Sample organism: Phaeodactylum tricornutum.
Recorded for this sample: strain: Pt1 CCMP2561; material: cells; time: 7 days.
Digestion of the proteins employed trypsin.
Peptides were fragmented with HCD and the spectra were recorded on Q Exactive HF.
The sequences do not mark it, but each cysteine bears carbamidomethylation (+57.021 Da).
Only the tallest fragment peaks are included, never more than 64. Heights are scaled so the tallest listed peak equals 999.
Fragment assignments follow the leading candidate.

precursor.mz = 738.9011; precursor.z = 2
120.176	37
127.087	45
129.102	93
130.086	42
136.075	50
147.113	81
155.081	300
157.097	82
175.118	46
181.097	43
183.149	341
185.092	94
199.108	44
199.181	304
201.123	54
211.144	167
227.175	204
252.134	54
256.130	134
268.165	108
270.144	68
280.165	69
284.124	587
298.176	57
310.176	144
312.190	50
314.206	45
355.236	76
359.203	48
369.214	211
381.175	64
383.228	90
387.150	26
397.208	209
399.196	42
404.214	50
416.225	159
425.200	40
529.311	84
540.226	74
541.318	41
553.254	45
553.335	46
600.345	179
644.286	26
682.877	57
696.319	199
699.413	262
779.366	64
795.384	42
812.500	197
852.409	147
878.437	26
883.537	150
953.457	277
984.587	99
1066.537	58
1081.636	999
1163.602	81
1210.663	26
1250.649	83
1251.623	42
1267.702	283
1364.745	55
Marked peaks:
  129.102 y1-H2O
  130.086 y1-NH3
  136.075 imm(Y)
  147.113 y1
  199.181 a2
  227.175 b2
  280.165 internal LSP-H2O
  298.176 internal LSP
  310.176 y2
  312.190 internal PIT
  314.206 b3
  369.214 internal PITG
  387.150 internal GVDD
  425.200 y3
  540.226 y4
  696.319 y6
  795.384 y7
  852.409 y8
  953.457 y9
  1066.537 y10
  1163.602 y11
  1250.649 y12
Likeliest peptide: ILSPITGVGVDDYK
Conf.: 99%
Mods: none
Molecular formula: C67H109N15O22
Calculated mass: 1475.7872 Da
Error: +0.3 ppm
Backbone bonds with an ion: 11 of 13
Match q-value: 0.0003
Protein's organism: Phaeodactylum tricornutum
Neutral mass: 1475.788 Da
Stretches of unproven order: G9-V10
Further peaks fit a co-eluting peptide: LPGEPTAIVALGPSR (2+), giving y1 175.118, b2 211.144, b3 268.165, y3 359.203, b4 397.208, y4 416.225, y5 529.311, y6 600.345, y7 699.413, y8 812.500, y9 883.537, y10 984.587, y11 1081.636, y13 1267.702, y14 1364.745